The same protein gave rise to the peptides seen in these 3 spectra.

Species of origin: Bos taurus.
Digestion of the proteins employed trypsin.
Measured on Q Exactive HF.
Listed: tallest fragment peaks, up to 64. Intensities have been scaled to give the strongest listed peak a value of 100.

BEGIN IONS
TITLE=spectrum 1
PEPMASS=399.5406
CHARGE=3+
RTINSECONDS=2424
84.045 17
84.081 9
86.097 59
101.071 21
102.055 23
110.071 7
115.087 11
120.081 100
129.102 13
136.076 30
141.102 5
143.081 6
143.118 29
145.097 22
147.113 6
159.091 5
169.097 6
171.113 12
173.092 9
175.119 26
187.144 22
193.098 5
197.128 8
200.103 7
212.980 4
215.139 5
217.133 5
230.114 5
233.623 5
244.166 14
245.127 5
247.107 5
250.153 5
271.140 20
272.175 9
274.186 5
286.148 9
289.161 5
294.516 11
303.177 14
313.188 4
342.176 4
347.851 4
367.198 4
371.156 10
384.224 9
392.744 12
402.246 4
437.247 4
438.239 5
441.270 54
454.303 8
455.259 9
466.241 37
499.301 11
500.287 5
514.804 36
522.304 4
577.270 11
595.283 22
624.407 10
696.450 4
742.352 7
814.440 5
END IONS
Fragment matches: Imm-E-H2O at 84.045 | Imm-L/I at 86.097 | Imm-Q at 101.071 | Imm-E at 102.055 | a2 at 115.087 | Imm-F at 120.081 | Imm-Y at 136.076 | b2 at 143.081 | y1 at 175.119 | internal AQ at 200.103 | y3^2 at 233.623 | b3 at 271.140 | y2-NH3 at 286.148 | y2 at 303.177 | internal AQL at 313.188 | b4-NH3 at 367.198 | b4 at 384.224 | b5-H2O at 437.247 | b5-NH3 at 438.239 | b5 at 455.259 | y3 at 466.241 | y4-H2O at 577.270 | y4 at 595.283 | y5 at 742.352
Assignment: AAQLAFEYQR
How sure: very strong, 99%

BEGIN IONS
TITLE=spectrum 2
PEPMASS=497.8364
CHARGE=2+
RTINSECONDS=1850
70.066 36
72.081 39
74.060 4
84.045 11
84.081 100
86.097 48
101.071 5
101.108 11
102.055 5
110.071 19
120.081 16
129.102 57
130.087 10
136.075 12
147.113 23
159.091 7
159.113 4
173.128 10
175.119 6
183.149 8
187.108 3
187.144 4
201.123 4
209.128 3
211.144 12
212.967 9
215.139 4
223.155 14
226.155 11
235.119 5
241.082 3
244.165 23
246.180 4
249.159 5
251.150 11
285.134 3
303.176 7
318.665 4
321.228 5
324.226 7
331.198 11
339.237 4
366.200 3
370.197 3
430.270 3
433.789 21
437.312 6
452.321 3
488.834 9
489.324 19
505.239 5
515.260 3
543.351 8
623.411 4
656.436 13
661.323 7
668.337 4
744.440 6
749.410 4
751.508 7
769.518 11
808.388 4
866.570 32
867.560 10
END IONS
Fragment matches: Imm-P at 70.066 | Imm-V at 72.081 | Imm-K-NH3 at 84.081 | Imm-L/I at 86.097 | a1 at 101.108 | y1-H2O at 129.102 | y1-NH3 at 130.087 | y1 at 147.113 | internal VS-CO at 159.113 | internal PL-CO at 183.149 | internal VS at 187.108 | b2-NH3 at 209.128 | internal PL at 211.144 | b2 at 226.155 | y2 at 244.165 | b3-H2O at 321.228 | b6-NH3^2 at 324.226 | y3 at 331.198 | b3 at 339.237 | y4 at 430.270 | y8^2 at 433.789 | internal PLIL at 437.312 | b4 at 452.321 | prec-H2O^2 at 488.834 | prec-NH3^2 at 489.324 | y5 at 543.351 | internal PLILVS at 623.411 | y6 at 656.436 | b7 at 751.508 | y7 at 769.518 | y8 at 866.570
Assignment: KPLILVSPK
How sure: very strong, 99%

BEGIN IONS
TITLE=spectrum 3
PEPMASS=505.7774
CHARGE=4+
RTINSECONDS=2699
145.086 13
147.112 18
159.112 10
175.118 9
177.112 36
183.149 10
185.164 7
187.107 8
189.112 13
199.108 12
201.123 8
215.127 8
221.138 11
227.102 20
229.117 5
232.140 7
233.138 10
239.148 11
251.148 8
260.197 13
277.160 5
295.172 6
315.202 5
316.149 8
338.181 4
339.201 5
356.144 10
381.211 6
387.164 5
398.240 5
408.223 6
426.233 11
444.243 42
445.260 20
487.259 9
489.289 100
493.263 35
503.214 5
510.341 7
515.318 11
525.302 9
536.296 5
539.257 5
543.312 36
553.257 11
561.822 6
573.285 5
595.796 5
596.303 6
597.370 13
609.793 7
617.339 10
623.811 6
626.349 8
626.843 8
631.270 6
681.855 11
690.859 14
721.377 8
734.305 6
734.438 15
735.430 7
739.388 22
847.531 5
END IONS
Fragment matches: y1 at 147.112 | b2-NH3 at 199.108 | y2 at 260.197 | b3 at 315.202 | internal SVE at 316.149 | internal IHS at 338.181 | internal PEE at 356.144 | b4-H2O at 426.233 | b4 at 444.243 | y12^3 at 493.263 | internal PEEF at 503.214 | y4 at 510.341 | a5 at 515.318 | b5-H2O at 525.302 | b5 at 543.312 | y9^2 at 561.822 | y5 at 597.370 | y10-H2O^2 at 617.339 | y10^2 at 626.349 | internal PEEFQ at 631.270 | y11-H2O^2 at 681.855 | y11^2 at 690.859 | y12^2 at 739.388
Assignment: KSVEVPEEFQIHSHLLK
How sure: very strong, 99%

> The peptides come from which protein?
2-oxoadipate dehydrogenase complex component E1 (DHTKD1, A0A3Q1M6S6).

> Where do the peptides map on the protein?
AAQLAFEYQR (409-418), KSVEVPEEFQIHSHLLK (538-554), KPLILVSPK (760-768).

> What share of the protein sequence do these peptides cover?
36 of 921 residues, which is 4%.